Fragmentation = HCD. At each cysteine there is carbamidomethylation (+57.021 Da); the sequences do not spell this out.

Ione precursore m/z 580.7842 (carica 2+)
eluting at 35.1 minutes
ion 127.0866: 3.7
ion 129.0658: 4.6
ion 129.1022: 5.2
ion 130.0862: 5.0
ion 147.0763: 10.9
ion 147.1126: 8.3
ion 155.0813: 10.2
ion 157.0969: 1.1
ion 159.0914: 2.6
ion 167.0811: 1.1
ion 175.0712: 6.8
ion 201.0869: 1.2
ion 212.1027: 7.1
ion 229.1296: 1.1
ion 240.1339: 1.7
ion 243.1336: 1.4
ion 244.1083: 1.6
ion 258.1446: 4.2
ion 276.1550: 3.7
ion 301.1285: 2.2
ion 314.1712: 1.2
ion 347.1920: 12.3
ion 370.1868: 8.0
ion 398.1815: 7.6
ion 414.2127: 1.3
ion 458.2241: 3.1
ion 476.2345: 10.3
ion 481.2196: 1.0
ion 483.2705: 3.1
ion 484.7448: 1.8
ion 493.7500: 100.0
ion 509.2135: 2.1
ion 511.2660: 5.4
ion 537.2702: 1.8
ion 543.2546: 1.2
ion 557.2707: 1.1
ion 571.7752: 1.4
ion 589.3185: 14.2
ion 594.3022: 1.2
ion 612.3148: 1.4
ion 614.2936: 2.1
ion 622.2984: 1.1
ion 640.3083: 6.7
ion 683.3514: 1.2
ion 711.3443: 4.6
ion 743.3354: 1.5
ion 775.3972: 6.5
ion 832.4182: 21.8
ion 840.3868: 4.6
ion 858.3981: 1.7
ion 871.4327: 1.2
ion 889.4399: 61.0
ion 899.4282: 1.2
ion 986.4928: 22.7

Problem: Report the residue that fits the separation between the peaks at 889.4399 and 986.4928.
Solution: Observed 97.0529, residue mass 97.0528, matched to proline (P).

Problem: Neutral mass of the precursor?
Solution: The expression (m/z − 1.00728) × 2 evaluates to 1159.554 Da.

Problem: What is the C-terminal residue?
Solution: Lysine [K].

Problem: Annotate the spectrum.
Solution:
147.1126 y1
276.1550 y2
347.1920 y3
476.2345 y4
589.3185 y5
775.3972 y6
832.4182 y7
889.4399 y8
986.4928 y9
493.7500 y9²⁺
537.2702 y10²⁺
175.0712 b2
129.1022 y1-H2O
130.0862 y1-NH3
258.1446 y2-H2O
458.2241 y4-H2O
871.4327 y8-H2O
484.7448 y9-H2O²⁺
147.0763 a2
571.7752 prec-H2O²⁺
127.0866 int. PG-CO
155.0813 int. PG
201.0869 int. EA
212.1027 int. PGG
243.1336 int. LE
244.1083 int. GW
301.1285 int. GGW
314.1712 int. LEA
398.1815 int. PGGW
414.2127 int. GGWL
511.2660 int. PGGWL
640.3083 int. PGGWLE
159.0914 immonium W

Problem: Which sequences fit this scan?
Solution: SSPGGWLEAEK, firm

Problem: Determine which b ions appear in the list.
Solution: b2.